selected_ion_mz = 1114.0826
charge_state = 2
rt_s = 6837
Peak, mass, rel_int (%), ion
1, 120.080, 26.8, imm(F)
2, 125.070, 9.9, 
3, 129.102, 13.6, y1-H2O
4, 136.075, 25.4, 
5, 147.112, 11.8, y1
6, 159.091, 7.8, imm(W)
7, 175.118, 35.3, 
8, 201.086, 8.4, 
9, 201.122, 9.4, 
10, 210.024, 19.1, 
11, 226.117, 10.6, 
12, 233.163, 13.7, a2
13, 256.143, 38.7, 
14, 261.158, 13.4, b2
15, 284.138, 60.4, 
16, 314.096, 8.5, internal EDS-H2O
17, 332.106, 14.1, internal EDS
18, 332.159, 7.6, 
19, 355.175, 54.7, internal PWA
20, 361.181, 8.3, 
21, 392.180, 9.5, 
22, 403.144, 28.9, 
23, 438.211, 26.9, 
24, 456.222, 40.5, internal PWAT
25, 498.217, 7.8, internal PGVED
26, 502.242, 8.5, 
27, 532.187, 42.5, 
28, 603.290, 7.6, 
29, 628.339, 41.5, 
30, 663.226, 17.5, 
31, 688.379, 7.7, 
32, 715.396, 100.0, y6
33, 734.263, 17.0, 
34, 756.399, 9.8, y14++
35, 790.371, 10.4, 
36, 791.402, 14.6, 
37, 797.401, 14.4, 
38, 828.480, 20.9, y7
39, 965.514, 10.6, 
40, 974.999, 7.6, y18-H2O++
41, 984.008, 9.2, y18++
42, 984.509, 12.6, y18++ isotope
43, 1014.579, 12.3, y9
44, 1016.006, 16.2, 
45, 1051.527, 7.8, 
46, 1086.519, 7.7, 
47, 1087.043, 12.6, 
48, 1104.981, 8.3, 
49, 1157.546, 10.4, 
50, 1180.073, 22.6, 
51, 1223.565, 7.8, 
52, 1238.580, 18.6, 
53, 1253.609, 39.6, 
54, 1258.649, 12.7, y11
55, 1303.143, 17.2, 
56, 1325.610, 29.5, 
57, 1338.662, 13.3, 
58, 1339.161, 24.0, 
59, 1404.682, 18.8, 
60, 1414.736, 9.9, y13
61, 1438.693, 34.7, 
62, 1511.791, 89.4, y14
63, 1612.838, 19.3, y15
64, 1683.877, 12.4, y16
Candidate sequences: {"FLPWATPGVEDSVLPQTLEK": 0.99}
Chemical formula: C104H159N23O31; Precursor error: -3.0 ppm; Protein: Striated muscle-specific serine/threonine-protein kinase (Speg, Q62407); Position in protein: 645-664; Species: Mus musculus; Residues the ladder does not order: F1-L2, P3-W4, G8-V9, E10-D11, S12-V13, P15-E19

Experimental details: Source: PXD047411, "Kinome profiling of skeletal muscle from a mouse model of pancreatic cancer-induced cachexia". Sample organism: Mus musculus. Sample details: strain: C57BL/6J; material: quadriceps muscle; extract: multiplexed kinase inhibitor bead enrichment. Proteins were proteolysed with trypsin. Spectra from Q Exactive HF, fragmentation method HCD.